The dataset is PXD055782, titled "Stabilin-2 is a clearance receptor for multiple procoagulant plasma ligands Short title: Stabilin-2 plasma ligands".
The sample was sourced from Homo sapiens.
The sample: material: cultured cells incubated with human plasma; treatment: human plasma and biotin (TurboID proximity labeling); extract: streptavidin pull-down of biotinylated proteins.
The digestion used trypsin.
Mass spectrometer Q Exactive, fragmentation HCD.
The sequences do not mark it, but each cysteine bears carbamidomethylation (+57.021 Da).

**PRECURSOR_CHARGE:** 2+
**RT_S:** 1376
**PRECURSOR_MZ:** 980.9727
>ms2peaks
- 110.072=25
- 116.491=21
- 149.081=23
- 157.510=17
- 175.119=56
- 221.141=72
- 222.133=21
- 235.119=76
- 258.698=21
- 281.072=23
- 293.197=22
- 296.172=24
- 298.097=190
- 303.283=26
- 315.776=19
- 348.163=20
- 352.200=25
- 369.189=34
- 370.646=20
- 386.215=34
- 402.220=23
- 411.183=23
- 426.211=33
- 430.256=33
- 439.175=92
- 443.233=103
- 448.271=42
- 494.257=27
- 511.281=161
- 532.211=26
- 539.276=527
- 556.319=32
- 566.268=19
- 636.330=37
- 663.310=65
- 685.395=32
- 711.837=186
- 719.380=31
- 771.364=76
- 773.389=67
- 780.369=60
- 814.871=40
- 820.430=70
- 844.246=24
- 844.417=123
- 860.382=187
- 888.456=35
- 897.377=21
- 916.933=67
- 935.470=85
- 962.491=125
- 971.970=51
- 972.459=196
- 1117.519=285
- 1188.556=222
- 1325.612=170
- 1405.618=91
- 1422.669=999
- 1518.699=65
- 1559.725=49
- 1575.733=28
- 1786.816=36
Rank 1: KICHPHAHCTYLGPNR
Confidence: high, 99%
PTMs: only the fixed ones | Chemical formula: C84H129N29O22S2 | Theoretical neutral mass: 1959.9308 Da | Precursor mass error: +0.0 ppm | Intensity explained: 83% | Backbone bonds with an ion: 13 of 15 | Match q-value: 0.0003 | Protein match: Stabilin-2 (STAB2, Q8WWQ8) | Residues: 244-259 | Species: Homo sapiens | Stretches of unproven order: H8-C9, P14-N15
Interpreted peaks: 110.072 (imm. H) | 175.119 (y1) | 235.119 (int HP) | 298.097 (int CH) | 369.189 (y3-NH3) | 386.215 (y3) | 402.220 (b3) | 411.183 (int ICH) | 426.211 (y4-NH3) | 443.233 (y4) | 511.281 (a4) | 532.211 (int CHPH) | 539.276 (b4) | 556.319 (y5) | 636.330 (b5) | 663.310 (y11^2) | 711.837 (y12^2) | 719.380 (y6) | 771.364 (y13-H2O^2) | 773.389 (b6) | 780.369 (y13^2) | 820.430 (y7) | 844.417 (b7) | 860.382 (y14^2) | 916.933 (y15^2) | 971.970 (precursor-H2O^2) | 972.459 (precursor-NH3^2) | 1117.519 (y9) | 1188.556 (y10) | 1325.612 (y11) | 1405.618 (b11) | 1422.669 (y12) | 1518.699 (b12) | 1559.725 (y13) | 1575.733 (b13) | 1786.816 (b15)